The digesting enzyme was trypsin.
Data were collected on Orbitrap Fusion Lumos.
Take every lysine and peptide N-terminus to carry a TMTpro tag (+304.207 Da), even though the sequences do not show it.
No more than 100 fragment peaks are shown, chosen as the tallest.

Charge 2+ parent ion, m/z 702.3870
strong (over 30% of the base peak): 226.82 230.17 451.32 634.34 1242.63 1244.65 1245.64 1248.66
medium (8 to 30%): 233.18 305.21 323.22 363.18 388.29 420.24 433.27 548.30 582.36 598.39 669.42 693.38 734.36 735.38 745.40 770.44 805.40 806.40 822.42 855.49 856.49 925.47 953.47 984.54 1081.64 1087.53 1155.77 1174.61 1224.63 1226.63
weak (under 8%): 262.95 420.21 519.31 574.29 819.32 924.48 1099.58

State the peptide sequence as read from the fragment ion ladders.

Precursor (2+) at m/z 702.3870: neutral mass 1402.759 Da.

The y ions, taken from the C-terminus, build up from water plus a proton (19.018):
y1 451.32: +432.30 = K(+304.21)
y2 582.36: +131.04 = M
y4 770.44: +188.08 = a gap that could be G + M, or S + T
y6 984.54: +214.10 = a gap that could be D + V
Step from the last y ion to MH+: 419.23 = D with the terminal +304.21

b series, read from the N-terminus, beginning at a proton (1.007):
b1 420.24: +419.23 = D with the terminal +304.21
b2 519.31: +99.07 = V
b3 634.34: +115.03 = D
b4 735.38: +101.04 = T
b5 822.42: +87.04 = S
b6 953.47: +131.05 = M
Last b ion to whole peptide (MH+, less water): 432.29 = K(+304.21)

DVDTSMK matches; calculated mass 1402.762 Da.

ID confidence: 99%
Peak assignments:
intact tag: 305.21
b1: 420.24
y1: 451.32
b2: 519.31
y2: 582.36
b3: 634.34
p-H2O++: 693.38
b4: 735.38
y4: 770.44
b5: 822.42
b6: 953.47
y6: 984.54